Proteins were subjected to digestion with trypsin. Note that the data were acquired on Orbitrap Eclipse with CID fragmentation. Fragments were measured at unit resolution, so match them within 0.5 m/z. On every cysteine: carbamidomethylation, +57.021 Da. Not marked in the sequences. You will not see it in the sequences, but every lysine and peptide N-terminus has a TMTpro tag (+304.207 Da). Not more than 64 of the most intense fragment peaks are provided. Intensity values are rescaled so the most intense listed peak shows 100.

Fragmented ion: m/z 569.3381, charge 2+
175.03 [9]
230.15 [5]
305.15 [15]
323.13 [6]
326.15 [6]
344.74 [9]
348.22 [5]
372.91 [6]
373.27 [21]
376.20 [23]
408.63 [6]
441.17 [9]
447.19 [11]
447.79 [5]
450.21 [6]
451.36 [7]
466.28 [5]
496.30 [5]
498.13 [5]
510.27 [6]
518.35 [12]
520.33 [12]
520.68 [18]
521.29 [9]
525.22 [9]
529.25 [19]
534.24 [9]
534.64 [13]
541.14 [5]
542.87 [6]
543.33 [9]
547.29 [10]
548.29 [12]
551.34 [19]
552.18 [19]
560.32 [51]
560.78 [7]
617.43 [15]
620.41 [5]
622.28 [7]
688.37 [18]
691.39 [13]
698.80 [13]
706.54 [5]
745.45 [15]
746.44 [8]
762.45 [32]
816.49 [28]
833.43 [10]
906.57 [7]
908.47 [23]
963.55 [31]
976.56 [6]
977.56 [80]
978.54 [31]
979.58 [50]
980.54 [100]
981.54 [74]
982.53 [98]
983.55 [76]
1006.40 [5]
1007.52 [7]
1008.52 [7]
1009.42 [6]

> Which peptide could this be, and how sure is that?
AAAVAGAFR
Chance of being right: 99%

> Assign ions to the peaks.
175.03,y1
450.21,y4
521.29,y5
620.41,y6
691.39,y7
762.45,y8
447.19,b2
518.35,b3
617.43,b4
688.37,b5
745.45,b6
816.49,b7
963.55,b8
305.15,y2-NH3
348.22,a1
376.20,b1 or y3-NH3
560.32,p-H2O 2+
746.44,b6 M+1

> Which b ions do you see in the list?
b2, b3, b4, b5, b6, b7 and b8.

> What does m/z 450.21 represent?
m/z 450.21 is due to y4, that is, the last 4 residues (GAFR), charge 1+.

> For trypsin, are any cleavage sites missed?
None were missed.